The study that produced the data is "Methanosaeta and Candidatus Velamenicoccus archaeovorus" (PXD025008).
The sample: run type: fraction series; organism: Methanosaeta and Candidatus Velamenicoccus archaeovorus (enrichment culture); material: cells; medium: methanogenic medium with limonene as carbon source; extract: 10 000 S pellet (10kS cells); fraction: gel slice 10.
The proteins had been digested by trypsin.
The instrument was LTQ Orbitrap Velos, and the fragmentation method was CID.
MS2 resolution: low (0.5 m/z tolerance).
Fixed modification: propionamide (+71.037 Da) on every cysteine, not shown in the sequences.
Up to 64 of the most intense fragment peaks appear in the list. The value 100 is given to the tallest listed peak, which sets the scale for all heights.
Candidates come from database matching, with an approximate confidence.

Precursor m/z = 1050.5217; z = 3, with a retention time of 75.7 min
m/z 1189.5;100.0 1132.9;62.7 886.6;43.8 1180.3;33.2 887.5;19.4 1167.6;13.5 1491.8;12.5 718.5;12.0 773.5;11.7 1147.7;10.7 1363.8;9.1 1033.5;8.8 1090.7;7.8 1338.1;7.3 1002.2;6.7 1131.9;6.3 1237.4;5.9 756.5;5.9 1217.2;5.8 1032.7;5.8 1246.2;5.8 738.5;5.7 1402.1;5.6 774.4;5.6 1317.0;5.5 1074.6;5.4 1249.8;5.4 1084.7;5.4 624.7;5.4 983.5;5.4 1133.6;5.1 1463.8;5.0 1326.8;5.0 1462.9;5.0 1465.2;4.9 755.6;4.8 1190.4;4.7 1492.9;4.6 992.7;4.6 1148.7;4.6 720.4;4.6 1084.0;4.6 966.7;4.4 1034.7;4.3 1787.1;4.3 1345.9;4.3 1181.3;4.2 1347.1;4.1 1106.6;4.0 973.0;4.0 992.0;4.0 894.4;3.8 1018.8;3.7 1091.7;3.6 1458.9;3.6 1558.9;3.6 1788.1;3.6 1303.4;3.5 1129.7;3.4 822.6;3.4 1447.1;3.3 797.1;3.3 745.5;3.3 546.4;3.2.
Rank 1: TDIESNIPLALDLYEVDTGGFPASLDDLR
Confidence: high, 99%
Alternatives: none
Formula: C139H217N33O50; Mass error: -0.6 ppm; Matched intensity: 69%; Backbone bonds with an ion: 13 of 28; Observed mass: 3148.543 Da
Assignments:
1189.5  y_22^2
1132.9  b_21^2
886.6  y_8
1180.3  y_22-H2O^2
887.5  y_8 13C
1167.6  b_11
718.5  y_6
773.5  b_7
1147.7  y_11
1363.8  y_13
1033.5  y_9
1090.7  y_10
1002.2  b_18^2
756.5  b_7-NH3
774.4  b_7 13C
1317.0  b_25^2
1463.8  y_14 13C
1462.9  y_14
1148.7  y_11 13C
1084.0  y_20^2
1034.7  y_9 13C
1787.1  b_16
992.0  y_18^2
1091.7  y_10 13C
1558.9  b_14
1788.1  b_16 13C
1129.7  y_11-H2O
546.4  b_5